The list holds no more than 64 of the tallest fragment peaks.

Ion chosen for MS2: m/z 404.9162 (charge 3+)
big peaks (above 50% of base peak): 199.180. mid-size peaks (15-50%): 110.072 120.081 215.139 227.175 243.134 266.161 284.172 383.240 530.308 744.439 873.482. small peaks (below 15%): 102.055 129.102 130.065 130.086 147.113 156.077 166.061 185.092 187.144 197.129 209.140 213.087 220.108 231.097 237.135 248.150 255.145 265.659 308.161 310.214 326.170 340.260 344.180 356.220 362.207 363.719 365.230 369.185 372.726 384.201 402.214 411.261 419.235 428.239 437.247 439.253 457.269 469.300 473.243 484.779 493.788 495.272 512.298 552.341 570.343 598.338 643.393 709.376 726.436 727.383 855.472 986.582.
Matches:
1. LLLETLFVHK, 0.99
Modified residues: none
Formula: C59H97N13O14
Calculated monoisotopic mass: 1211.7278 Da
Share of listed intensity explained: 90%
Bonds covered: 8 of 9
Species: Mus musculus
Precursor neutral mass: 1211.727 Da
Order taken from the database: none
Marked peaks: 147.113 y1, 284.172 y2, 383.240 y3, 530.308 y4, 265.659 y4++, 643.393 y5, 744.439 y6, 372.726 y6++, 873.482 y7, 437.247 y7++, 493.788 y8++, 227.175 b2, 340.260 b3, 469.300 b4, 129.102 y1-H2O, 130.086 y1-NH3, 266.161 y2-H2O, 365.230 y3-H2O, 512.298 y4-H2O, 726.436 y6-H2O, 363.719 y6-H2O++, 855.472 y7-H2O, 428.239 y7-H2O++, 484.779 y8-H2O++, 552.341 b5-H2O, 199.180 a2, 187.144 internal-TL-CO, 197.129 internal-TL-H2O, 209.140 internal-VH-CO, 213.087 internal-ET-H2O, 215.139 internal-TL, 231.097 internal-ET, 237.135 internal-VH, 243.134 internal-LE, 326.170 internal-LET-H2O, 344.180 internal-LET, 356.220 internal-LLE, 362.207 internal-TLF, 384.201 internal-FVH, 457.269 internal-LLET, 102.055 imm. E, 110.072 imm. H, 120.081 imm. F

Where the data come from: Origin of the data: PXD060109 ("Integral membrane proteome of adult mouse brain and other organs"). The biological source of the sample is Mus musculus. Membrane preparations extracted with 100 mM Na2CO3 pH 11, pellets solubilized in ComplexioLyte91, short SDS-PAGE, in-gel tryptic digestion; nanoLC C18 reversed-phase, LTQ Orbitrap XL (also Q Exactive HF-X), label-free quantification. The sample: genotype: wild type; material: heart; extract: integral membrane fraction (carbonate-extracted); time: adult. Enzyme used for proteolysis: trypsin.